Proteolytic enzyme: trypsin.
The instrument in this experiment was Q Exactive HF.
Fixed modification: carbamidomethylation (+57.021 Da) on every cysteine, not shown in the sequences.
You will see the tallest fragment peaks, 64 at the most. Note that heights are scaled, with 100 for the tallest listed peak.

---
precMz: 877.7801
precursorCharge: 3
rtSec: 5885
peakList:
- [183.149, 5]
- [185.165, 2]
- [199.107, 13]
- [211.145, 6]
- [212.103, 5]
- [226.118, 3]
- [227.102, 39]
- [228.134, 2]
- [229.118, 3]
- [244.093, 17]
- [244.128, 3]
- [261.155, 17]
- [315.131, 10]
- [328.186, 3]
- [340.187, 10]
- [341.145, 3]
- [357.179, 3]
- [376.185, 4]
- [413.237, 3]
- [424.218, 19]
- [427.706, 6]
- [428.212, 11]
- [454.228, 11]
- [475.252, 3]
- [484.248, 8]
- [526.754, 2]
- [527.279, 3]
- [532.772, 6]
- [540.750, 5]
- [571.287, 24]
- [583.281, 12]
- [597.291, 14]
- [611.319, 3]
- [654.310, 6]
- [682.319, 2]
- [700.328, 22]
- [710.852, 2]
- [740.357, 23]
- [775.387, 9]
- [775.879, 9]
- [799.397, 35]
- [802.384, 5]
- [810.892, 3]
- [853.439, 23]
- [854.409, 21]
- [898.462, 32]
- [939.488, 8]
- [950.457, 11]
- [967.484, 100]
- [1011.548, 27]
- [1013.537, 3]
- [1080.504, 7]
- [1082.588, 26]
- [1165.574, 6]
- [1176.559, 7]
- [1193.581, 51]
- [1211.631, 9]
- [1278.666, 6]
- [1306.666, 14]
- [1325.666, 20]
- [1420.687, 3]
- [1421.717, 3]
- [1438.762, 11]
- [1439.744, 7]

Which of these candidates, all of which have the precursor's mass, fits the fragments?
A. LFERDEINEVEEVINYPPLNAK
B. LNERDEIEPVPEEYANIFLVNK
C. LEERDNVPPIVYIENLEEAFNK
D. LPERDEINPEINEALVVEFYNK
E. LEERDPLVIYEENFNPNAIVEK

Selected: D, LPERDEINPEINEALVVEFYNK. Matching the b and y ions to the spectrum gives 1 for A, 5 for B, 1 for C, 26 for D and 2 for E.

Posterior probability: 99%
Ions assigned: [(261.155, "y2"), (424.218, "y3"), (571.287, "y4"), (700.328, "y5"), (799.397, "y6"), (898.462, "y7"), (1011.548, "y8"), (1082.588, "y9"), (1211.631, "y10"), (1325.666, "y11"), (1438.762, "y12"), (211.145, "b2"), (340.187, "b3"), (611.319, "b5"), (740.357, "b6"), (853.439, "b7"), (967.484, "b8"), (484.248, "b8++"), (532.772, "b9++"), (1193.581, "b10"), (597.291, "b10++"), (1306.666, "b11"), (1420.687, "b12"), (710.852, "b12++"), (775.387, "b13++"), (810.892, "b14++"), (244.128, "y2-NH3"), (682.319, "y5-H2O"), (1421.717, "y12-NH3"), (775.879, "y13-NH3++"), (950.457, "b8-NH3"), (1176.559, "b10-NH3"), (802.384, "b14-NH3++"), (183.149, "a2"), (939.488, "a8"), (1278.666, "a11"), (199.107, "internal PE-CO"), (212.103, "internal NP"), (227.102, "internal PE"), (228.134, "internal IN"), (229.118, "internal VE"), (244.093, "internal NE"), (315.131, "internal NEA"), (328.186, "internal VVE"), (341.145, "internal NPE"), (357.179, "internal EIN"), (376.185, "internal VEF"), (413.237, "internal EALV"), (428.212, "internal INEA"), (454.228, "internal EINP"), (475.252, "internal VVEF"), (654.310, "internal PEINEA")]